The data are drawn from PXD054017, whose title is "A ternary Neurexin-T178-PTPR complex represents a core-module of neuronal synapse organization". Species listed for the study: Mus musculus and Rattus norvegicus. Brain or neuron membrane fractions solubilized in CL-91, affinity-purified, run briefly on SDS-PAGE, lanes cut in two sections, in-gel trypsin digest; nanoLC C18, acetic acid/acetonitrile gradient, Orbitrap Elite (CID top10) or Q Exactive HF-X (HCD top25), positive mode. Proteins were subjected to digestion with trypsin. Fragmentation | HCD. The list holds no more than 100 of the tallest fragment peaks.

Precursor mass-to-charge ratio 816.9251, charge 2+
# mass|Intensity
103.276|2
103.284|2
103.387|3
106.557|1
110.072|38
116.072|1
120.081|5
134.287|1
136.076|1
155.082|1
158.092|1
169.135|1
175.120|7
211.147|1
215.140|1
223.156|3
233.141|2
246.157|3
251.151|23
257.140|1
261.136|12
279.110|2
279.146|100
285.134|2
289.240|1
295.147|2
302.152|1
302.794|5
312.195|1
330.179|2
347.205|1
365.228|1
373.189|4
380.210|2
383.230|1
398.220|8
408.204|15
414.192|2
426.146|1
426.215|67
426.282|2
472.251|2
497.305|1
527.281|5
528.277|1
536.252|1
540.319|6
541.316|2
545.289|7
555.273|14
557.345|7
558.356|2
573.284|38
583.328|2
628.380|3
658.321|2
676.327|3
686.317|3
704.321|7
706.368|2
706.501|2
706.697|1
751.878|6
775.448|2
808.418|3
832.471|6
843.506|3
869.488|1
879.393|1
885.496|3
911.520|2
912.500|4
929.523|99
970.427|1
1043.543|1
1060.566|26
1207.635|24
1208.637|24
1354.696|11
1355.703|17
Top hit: (fo)-LHFFMPGFAPLTAR
Assignment confidence: 90%
Could also be: none in contention
Modified residues: formylation on the N-terminus | Chemical formula: C79H113N19O17S | Calculated monoisotopic mass: 1631.8283 Da | Intensity explained: 90% | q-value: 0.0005 | Residues the ladder does not order: L1-H2, P10-L11
Peak labels: y1 = 175.120; y2 = 246.157; y3 = 347.205; y5 = 557.345; y6 = 628.380; y7 = 775.448; y8 = 832.471; y9 = 929.523; y10 = 1060.566; y11 = 1207.635; y12 = 1354.696; b2 = 279.146; b3 = 426.215; b4 = 573.284; b5 = 704.321; y1-NH3 = 158.092; y3-NH3 = 330.179; y5-NH3 = 540.319; y9-H2O = 911.520; y9-NH3 = 912.500; y10-NH3 = 1043.543; b2-H2O = 261.136; b3-H2O = 408.204; b4-H2O = 555.273; b5-H2O = 686.317; a2 = 251.151; a3 = 398.220; a4 = 545.289; a5 = 676.327; prec-NH3++ = 808.418; PG internal = 155.082; PL internal = 211.147; LT internal = 215.140; HF-CO internal = 257.140; HF internal = 285.134; FF internal = 295.147; PGF internal = 302.152; PLT internal = 312.195; PGFA internal = 373.189; APLT internal = 383.230; PGFAPL internal = 583.328; immonium H = 110.072; immonium F = 120.081; y11 13C = 1208.637; y12 13C = 1355.703